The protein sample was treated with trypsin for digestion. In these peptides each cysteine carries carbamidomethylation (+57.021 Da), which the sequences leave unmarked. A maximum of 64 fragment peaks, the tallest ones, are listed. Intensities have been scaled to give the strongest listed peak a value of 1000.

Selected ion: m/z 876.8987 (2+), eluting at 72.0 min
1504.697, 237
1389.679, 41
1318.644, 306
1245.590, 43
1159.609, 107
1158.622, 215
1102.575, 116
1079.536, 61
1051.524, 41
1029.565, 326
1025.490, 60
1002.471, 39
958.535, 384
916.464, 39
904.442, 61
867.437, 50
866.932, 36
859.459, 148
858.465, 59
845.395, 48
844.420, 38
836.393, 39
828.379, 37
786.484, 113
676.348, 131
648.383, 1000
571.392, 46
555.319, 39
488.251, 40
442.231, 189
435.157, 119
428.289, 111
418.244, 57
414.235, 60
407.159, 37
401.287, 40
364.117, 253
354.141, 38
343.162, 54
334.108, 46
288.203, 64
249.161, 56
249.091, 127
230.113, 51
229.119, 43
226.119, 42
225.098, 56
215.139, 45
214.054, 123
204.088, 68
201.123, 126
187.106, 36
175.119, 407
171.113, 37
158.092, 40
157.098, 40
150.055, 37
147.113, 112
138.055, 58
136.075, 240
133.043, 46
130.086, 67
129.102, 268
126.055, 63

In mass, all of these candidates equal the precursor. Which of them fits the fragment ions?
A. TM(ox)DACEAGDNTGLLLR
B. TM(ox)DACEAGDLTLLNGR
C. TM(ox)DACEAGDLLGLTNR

A, peptide TM(ox)DACEAGDNTGLLLR. Number of matched b and y ions: 14 for A, 11 for B and 11 for C.

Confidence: secure, 99%
Assigned peaks:
mz,ion
133.043,C(cam) immonium
158.092,y1-NH3+
175.119,y1+
249.091,b2+
288.203,y2+
334.108,internal M(ox)DA
364.117,b3+
401.287,y3+
407.159,a4+
435.157,b4+
571.392,y5+
786.484,y7+
958.535,y9+
1029.565,y10+
1158.622,y11+
1318.644,y12+
1389.679,y13+
1504.697,y14+